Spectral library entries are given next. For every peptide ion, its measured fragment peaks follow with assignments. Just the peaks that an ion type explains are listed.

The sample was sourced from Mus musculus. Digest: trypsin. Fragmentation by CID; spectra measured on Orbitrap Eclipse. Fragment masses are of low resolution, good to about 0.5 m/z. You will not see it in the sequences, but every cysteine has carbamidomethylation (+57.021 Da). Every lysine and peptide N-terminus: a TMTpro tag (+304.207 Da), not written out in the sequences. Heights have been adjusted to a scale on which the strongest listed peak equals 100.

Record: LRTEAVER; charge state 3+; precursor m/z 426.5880
174.95 [21] (y(1))
304.20 [3] (y(2))
385.23 [5] (y(3)-H2O)
402.95 [24] (b(4)++ or y(3))
418.37 [8] (b(1))
420.73 [20] (precursor-H2O+++)
438.48 [5] (b(5)++)
474.29 [27] (y(4))
475.46 [3] (y(4) 13C)
488.00 [21] (b(6)++)
552.48 [100] (b(7)++)
603.27 [5] (y(5))
704.37 [8] (y(6))
Estimated probability: 99%

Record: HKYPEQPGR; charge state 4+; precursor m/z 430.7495
329.16 [13] (y(3))
342.27 [63] (y(6)++)
414.97 [55] (y(7)-H2O++)
423.83 [10] (y(7)++)
437.84 [22] (b(2)++)
442.29 [6] (b(1))
457.36 [13] (y(4))
519.47 [100] (b(3)++)
586.40 [5] (y(5))
683.42 [22] (y(6))
684.32 [5] (y(6) 13C)
Estimated probability: 98%